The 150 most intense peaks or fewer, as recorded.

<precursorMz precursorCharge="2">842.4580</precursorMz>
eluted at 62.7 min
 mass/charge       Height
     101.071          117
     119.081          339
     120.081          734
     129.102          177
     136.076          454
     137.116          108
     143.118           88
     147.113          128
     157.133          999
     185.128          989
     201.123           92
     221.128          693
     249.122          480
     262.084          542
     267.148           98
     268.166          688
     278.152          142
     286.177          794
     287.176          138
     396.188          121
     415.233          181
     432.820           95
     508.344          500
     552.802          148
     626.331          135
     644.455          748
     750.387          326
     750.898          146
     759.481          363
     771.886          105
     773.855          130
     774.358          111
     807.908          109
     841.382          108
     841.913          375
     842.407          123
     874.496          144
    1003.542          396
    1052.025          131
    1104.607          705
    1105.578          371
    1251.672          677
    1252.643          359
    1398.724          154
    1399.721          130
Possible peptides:
- AITFFTEDDK[Label:13C(6)15N(2)]PLLR[Label:13C(6)15N(4)] (confident, 99%)
Explained intensity: 69%
Source protein: Probable ATP-dependent RNA helicase DDX52 (DDX52, Q9Y2R4)
Measured neutral mass: 1682.901 Da
Stretches of unproven order: A1-I2, P11-L13
Fragment assignments: {"157.133": "a2", "185.128": "b2", "286.177": "b3", "644.455": "y5", "120.081": "immonium F", "1104.607": "y9", "221.128": "int(TF-CO)", "268.166": "b3-H2O", "1251.672": "y10", "508.344": "y4", "249.122": "int(TF)", "1003.542": "y8", "759.481": "y6", "750.387": "b13^2+", "415.233": "b4-H2O", "1398.724": "y11", "552.802": "y9^2+", "874.496": "y7", "626.331": "y10^2+", "1399.721": "y11 M+1", "396.188": "int(TFF)"}

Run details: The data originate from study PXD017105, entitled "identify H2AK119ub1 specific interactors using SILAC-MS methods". Organism(s): Homo sapiens. Sample details: strain: HEK293T; material: nuclear extract pull-down; extract: mononucleosome pull-down, in-gel digest; bait: H2AK119ub1 mononucleosome and unmodified H2A mononucleosome mixed. Digestion of the proteins employed trypsin. Recorded with HCD fragmentation (instrument: Q Exactive).